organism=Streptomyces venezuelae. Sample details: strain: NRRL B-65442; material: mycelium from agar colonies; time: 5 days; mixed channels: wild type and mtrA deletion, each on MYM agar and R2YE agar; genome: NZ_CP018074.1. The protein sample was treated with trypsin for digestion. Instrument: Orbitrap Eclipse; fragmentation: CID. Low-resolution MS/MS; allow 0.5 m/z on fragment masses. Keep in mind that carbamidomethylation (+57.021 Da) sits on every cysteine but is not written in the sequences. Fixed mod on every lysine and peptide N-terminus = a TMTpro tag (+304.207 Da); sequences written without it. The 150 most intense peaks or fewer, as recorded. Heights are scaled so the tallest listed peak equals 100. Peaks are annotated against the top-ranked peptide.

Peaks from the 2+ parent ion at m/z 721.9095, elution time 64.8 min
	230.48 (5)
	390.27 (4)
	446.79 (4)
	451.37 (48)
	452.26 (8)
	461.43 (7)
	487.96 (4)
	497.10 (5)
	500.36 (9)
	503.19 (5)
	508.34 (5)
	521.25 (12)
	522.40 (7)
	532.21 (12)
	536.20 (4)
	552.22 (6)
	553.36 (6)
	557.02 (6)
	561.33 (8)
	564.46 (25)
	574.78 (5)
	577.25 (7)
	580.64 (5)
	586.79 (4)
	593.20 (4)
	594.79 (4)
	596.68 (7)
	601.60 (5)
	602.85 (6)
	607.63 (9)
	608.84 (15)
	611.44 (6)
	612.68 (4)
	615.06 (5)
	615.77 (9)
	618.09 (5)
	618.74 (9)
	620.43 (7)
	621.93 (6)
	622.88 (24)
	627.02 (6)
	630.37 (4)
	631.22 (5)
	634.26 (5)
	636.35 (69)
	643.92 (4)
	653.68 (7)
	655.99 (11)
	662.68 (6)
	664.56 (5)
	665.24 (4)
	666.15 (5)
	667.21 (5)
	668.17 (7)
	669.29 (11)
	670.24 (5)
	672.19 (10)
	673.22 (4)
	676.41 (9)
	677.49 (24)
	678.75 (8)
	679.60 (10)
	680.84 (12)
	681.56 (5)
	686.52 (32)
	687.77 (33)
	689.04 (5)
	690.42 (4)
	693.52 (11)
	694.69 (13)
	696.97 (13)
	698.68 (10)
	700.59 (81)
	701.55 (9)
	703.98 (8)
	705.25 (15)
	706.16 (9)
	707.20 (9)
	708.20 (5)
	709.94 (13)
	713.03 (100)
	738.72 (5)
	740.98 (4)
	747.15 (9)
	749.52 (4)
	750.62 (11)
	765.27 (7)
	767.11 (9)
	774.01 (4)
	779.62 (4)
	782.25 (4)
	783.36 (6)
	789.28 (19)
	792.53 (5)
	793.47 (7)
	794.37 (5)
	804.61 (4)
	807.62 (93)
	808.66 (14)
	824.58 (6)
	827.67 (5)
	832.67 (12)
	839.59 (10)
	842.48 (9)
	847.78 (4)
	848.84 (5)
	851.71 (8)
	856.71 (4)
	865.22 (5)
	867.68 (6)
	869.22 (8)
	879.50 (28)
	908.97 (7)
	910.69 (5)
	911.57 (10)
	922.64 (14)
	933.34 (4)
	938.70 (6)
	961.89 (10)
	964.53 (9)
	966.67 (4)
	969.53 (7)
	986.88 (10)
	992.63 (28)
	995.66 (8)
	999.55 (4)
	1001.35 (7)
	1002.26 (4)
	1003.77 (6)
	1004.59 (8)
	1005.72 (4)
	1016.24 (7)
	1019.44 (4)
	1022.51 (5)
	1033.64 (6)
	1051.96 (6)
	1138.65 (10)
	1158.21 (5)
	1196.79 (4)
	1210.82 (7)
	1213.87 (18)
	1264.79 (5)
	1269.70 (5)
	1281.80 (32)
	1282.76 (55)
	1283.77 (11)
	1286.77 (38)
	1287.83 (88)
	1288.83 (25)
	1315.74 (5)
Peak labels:
y1 +K: 451.37
y2 +L: 564.46
y3 +W: 750.62
y4 +G: 807.62
y5 +D: 922.64
b2 +SE: 521.25
b3 +D: 636.35
b4 +G: 693.52
b5 +W: 879.50
b6 +L: 992.63
y6-H2O: 1033.64
precursor-H2O++: 713.03
y1 isotope: 452.26
y4 isotope: 808.66
Peptide: SEDGWLK
Posterior probability: 99%
Alternatives: none
Modifications: only the fixed ones
Mass error: -1.2 ppm
Bond coverage: 5 of 6
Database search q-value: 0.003
Stretches of unproven order: S1-E2